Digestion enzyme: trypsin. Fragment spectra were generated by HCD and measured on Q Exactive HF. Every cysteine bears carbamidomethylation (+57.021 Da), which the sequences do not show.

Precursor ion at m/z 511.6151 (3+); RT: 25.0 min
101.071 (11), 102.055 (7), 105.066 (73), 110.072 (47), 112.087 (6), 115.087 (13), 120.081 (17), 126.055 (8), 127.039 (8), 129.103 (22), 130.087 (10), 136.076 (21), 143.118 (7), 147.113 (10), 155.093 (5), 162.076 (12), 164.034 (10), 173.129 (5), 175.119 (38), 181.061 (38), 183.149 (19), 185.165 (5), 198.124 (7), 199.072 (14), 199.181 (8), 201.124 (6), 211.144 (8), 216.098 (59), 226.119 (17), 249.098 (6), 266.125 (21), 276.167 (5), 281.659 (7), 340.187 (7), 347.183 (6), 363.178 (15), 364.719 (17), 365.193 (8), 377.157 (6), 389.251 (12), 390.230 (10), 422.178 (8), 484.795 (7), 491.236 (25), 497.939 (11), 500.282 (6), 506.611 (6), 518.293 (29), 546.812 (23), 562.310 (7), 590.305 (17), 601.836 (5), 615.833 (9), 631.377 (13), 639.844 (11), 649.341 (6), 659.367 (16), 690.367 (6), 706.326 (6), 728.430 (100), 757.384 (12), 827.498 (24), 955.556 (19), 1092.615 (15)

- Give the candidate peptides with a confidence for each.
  {"SQPQHQVPIEITR": 0.99}

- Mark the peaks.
  101.07 = imm. Q; 102.06 = imm. E; 110.07 = imm. H; 112.09 = imm. R-NH3; 175.12 = y1; 183.15 = internal-PI-CO; 198.12 = internal-QP-CO; 199.07 = b2-NH3; 211.14 = internal-PI; 216.10 = b2; 226.12 = internal-QP; 266.13 = internal-QH; 276.17 = y2; 340.19 = internal-PIE; 363.18 = internal-PQH; 364.72 = y6++; 365.19 = internal-HQV; 389.25 = y3; 491.24 = internal-QPQH; 500.28 = y4-H2O; 518.29 = y4; 546.81 = y9++; 590.31 = internal-PQHQV; 601.84 = y10-H2O++; 631.38 = y5; 659.37 = y11++; 706.33 = b6; 728.43 = y6; 827.50 = y7; 955.56 = y8; 1092.62 = y9

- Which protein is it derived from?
  Avenin-like a4 (D2KFH1, Triticum aestivum), residues 116 to 128 (other genes whose proteins hold it: 1).

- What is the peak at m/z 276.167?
  It is y2 at m/z 276.167: the last 2 residues (TR), charge 1+.

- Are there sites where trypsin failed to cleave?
  The peptide contains none.

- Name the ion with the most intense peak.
  The ion y6 accounts for m/z 728.430: the last 6 residues (PIEITR), charge 1+.